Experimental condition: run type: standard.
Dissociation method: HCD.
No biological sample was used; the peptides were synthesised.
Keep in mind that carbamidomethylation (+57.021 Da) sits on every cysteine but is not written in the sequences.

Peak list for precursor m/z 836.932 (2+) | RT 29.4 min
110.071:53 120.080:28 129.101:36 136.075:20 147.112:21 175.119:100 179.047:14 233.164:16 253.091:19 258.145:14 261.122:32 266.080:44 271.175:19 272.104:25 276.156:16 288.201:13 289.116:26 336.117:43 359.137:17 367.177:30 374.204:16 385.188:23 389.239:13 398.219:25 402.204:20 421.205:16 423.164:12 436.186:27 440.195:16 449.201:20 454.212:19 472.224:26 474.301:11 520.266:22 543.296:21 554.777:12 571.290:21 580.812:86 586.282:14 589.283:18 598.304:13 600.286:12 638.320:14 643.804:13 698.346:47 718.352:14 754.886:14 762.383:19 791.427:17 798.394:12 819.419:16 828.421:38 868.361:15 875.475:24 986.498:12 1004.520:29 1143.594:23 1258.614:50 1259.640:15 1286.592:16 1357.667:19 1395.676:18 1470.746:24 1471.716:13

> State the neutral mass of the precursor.
The value is 1671.849 Da, the product of (m/z − 1.00728) and 2.

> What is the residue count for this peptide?
13 amino acid residues.

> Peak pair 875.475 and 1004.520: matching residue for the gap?
With a residue mass of 129.043, glutamate (E) matches the gap of 129.045.

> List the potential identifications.
FLHDRELQCSVLR
P(correct): 0.99
Close rivals: none

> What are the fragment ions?
175.119 is y(1), 288.201 is y(2), 474.301 is y(4), 762.383 is y(6), 875.475 is y(7), 1004.520 is y(8), 580.812 is y(9)++, 638.320 is y(10)++, 398.219 is b(3), 798.394 is b(6), 520.266 is b(8)++, 600.286 is b(9)++, 1286.592 is b(10), 643.804 is b(10)++, 271.175 is y(2)-NH3, 986.498 is y(8)-H2O, 1143.594 is y(9)-NH3, 1258.614 is y(10)-NH3, 1395.676 is y(11)-NH3, 698.346 is y(11)-NH3++, 754.886 is y(12)-NH3++, 233.164 is a(2), 828.421 is p-NH3++, 253.091 is int HD, 110.071 is imm(H), 120.080 is imm(F)

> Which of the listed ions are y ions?
y1, y2, y4, y6, y7, y8, y9 and y10.